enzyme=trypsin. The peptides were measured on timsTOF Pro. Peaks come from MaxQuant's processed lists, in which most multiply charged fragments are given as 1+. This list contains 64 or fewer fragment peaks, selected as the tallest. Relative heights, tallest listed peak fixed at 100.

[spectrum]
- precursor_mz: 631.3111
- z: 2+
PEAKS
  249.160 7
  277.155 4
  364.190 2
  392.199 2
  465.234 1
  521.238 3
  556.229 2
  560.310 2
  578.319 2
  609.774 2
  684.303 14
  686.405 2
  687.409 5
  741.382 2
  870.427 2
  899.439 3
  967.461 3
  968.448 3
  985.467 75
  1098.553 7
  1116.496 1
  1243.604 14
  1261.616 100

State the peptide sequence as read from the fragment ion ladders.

The precursor is at m/z 631.3111, its charge is 2+, and its neutral mass is 1260.608 Da.

y ladder (C-terminus first), start = water + proton (19.018):
y(n) 392.199: +373.181 = a gap of unknown composition
y(n) 521.238: +129.039 = E
y(n) 684.303: +163.065 = Y
y(n) 985.467: +301.164 = a gap of unknown composition
y(n) 1098.553: +113.086 = L/I
From: last y ion; to: whole peptide (MH+); difference: 163.06 = Y

b series, N-terminal residue first, counted from a proton (1.007):
b2 277.155: +276.148 = a gap that may be L/I + Y (this step gives no order)
b3 364.190: +87.035 = S
b(n) 578.319: +214.129 = a gap that may be L/I + T (this step gives no order)
b(n) 741.382: +163.063 = Y
b(n) 870.427: +129.045 = E
MH+ less water exceeds the last b ion by 373.18, corresponding to a gap of unknown composition

So far the sequence reads YLS<gap 214.129>YE<gap 373.181>, with masses in place of the unread parts. L is written for L/I.

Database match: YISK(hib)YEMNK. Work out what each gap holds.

- K(hib): calculated 214.132, observed 214.129
- MNK: calculated 373.178, observed 373.181
Whole peptide: calculated 1260.606 Da, measured 1260.608.

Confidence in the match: fairly high
Ions assigned: 249.160 a2, 277.155 b2, 364.190 b3, 392.199 y3, 465.234 SK(hib)Y internal, 521.238 y4, 560.310 b4-H2O, 578.319 b4, 684.303 y5, 741.382 b5, 870.427 b6, 967.461 y7-H2O, 968.448 y7-NH3, 985.467 y7, 1098.553 y8, 1261.616 precursor